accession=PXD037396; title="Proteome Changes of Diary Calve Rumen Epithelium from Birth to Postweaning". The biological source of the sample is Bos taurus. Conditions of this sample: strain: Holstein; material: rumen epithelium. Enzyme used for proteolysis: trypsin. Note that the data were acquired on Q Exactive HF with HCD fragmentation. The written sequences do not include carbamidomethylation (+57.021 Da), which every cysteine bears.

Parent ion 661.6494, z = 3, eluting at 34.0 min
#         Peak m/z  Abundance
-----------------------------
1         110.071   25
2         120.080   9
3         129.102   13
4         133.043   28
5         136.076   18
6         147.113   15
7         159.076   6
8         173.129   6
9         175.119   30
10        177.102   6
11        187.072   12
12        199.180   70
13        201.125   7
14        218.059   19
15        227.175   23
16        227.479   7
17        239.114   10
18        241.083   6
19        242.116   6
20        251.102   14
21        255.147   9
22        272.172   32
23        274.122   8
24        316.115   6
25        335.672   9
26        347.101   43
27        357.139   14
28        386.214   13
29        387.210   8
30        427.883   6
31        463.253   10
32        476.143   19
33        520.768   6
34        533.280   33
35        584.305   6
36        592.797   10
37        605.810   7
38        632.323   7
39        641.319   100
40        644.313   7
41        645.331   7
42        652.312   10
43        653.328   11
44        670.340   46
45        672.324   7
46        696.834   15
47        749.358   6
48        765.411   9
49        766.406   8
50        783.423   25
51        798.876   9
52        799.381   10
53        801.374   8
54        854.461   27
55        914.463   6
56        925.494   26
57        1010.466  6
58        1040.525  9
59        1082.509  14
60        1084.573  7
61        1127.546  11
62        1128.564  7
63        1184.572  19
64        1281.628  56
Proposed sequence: LLCGEEPGSDAALHFNPR
How sure: confident, 99%
Mods: only the fixed ones | Molecular formula: C85H131N25O28S | Precursor mass error: -2.6 ppm | Share of listed intensity explained: 78% | Cleavages seen: 14 of 17 | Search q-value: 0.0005 | Precursor neutral mass: 1981.926 Da
Interpreted peaks:
* 110.07 = immonium H
* 120.08 = immonium F
* 133.04 = immonium C(cam)
* 159.08 = int(GE-CO)
* 175.12 = y1
* 187.07 = int(GE)
* 199.18 = a2
* 218.06 = int(CG)
* 227.18 = b2
* 255.15 = y2-NH3
* 272.17 = y2
* 274.12 = int(LC)
* 316.12 = int(GEE)
* 335.67 = y5²⁺
* 347.10 = int(CGE)
* 357.14 = int(PGSD)
* 386.21 = y3
* 387.21 = b3
* 463.25 = y8²⁺
* 476.14 = int(CGEE)
* 520.77 = y9²⁺
* 533.28 = y4
* 592.80 = y11²⁺
* 632.32 = y12-H2O²⁺
* 641.32 = y12²⁺
* 670.34 = y5
* 696.83 = y13-H2O²⁺
* 766.41 = y6-NH3
* 783.42 = y6
* 798.88 = y15²⁺
* 799.38 = y15²⁺ M+1
* 854.46 = y7
* 925.49 = y8
* 1040.53 = y9
* 1127.55 = y10
* 1184.57 = y11
* 1281.63 = y12